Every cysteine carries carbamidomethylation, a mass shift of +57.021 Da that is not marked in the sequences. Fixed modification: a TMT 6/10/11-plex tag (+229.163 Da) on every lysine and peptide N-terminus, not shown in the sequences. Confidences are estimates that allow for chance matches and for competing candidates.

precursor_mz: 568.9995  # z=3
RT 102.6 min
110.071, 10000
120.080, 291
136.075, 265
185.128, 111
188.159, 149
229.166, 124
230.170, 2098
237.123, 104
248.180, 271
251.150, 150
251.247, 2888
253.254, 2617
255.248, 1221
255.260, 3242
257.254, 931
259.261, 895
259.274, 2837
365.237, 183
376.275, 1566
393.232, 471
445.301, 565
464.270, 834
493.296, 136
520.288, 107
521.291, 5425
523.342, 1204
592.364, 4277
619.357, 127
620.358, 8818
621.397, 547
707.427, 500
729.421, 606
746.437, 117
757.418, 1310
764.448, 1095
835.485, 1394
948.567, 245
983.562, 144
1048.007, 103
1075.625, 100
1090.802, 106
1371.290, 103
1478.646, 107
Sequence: YAGVHIAGSPFK
Confidence in the match: confident
Close rivals: nothing close
Formula: C75[13C]8H127N17[15N]2O19
Calculated monoisotopic mass: 1703.9765 Da
Error: +0.1 ppm
Explained intensity: 70%
Backbone bonds with an ion: 10 of 11
Protein's organism: Mytilus galloprovincialis
Residues the ladder does not order: S9-P10
Assigned peaks:
* 376.28 = y1
* 523.34 = y2
* 707.43 = y4
* 764.45 = y5
* 835.49 = y6
* 948.57 = y7
* 393.23 = b1
* 464.27 = b2
* 521.29 = b3
* 620.36 = b4
* 757.42 = b5
* 746.44 = y5-H2O
* 365.24 = a1
* 493.30 = a3
* 592.36 = a4
* 729.42 = a5
* 185.13 = internal-IA
* 251.15 = internal-HI
* 110.07 = imm(H)
* 120.08 = imm(F)
* 136.08 = imm(Y)
* 230.17 = intact tag

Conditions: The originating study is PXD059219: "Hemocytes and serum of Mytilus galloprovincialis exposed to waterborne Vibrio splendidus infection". The sample was taken from Mytilus galloprovincialis. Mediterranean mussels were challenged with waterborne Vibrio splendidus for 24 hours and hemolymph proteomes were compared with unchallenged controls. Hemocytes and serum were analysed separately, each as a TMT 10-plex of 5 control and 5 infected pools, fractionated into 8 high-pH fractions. Conditions of this sample: run type: fraction series; material: hemocytes; tmt mix: 5 control and 5 Vibrio splendidus infected pools; fraction: high pH fraction 8. Proteins were digested with trypsin. Run on LTQ Orbitrap Elite.